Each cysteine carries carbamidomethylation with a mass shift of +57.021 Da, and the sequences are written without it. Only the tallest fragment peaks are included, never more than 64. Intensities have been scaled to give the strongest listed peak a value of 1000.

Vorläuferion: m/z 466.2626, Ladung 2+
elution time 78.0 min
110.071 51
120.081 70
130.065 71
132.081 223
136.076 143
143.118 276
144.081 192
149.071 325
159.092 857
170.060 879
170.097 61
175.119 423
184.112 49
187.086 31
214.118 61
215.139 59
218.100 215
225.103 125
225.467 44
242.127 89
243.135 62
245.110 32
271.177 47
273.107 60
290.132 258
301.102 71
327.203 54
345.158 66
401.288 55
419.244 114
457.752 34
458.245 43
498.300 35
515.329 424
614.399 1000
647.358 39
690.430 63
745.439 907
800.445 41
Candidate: WMVNLIR
ID confidence: almost certain, 99%
PTMs: none; Calculated monoisotopic mass: 930.5109 Da; Taxon: Solanum lycopersicum; Order taken from the database: none
Annotation:
ion	m/z
y5	614.399
y6	745.439
imm(W)	159.092
y4	515.329
y1	175.119
a2	290.132
int(MVN)	345.158
int(VN)	214.118
y3	401.288
int(VNL)	327.203
y2-NH3	271.177
int(MVNL)	458.245
y4-NH3	498.300
parent-NH3^2	457.752

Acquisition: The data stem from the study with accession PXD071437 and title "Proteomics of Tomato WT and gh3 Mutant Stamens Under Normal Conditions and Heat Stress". The sample analysed here came from Solanum lycopersicum. The sample: strain: Micro-Tom; material: stamens from 10 mm floral buds. Enzyme: trypsin. The mass spectrometer used for acquisition was Q Exactive.